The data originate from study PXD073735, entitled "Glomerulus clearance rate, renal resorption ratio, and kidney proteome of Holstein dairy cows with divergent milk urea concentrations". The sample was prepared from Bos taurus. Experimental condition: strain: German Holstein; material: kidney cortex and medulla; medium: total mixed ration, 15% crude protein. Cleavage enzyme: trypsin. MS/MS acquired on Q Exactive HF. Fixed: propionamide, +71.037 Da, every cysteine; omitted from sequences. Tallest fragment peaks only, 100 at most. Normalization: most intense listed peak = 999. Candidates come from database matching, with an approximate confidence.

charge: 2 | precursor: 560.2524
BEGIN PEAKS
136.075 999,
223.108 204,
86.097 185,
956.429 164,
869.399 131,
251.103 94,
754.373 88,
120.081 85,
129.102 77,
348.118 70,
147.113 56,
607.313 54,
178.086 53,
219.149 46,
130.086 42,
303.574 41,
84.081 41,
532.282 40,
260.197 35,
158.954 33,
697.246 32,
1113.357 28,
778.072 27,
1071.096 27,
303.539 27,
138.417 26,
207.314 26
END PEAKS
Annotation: y1 = 147.11, y2 = 260.20, y4 = 607.31, y5 = 754.37, y6 = 869.40, y7 = 956.43, b2 = 251.10, y1-H2O = 129.10, y1-NH3 = 130.09, b3-H2O = 348.12, a2 = 223.11, imm. K-NH3 = 84.08, imm. L/I = 86.10, imm. F = 120.08, imm. Y = 136.08
First choice: YSDFEW[+31.9898]LK - 0.90
Chemical formula: C53H70N10O17; Calculated mass: 1118.4920 Da; Backbone bonds with an ion: 6 of 7; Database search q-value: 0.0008; Protein: Sorting nexin 12 (SNX12, A0AAA9TKA1); Protein's organism: Bos taurus; Precursor neutral mass: 1118.490 Da; Stretches of unproven order: E5-W6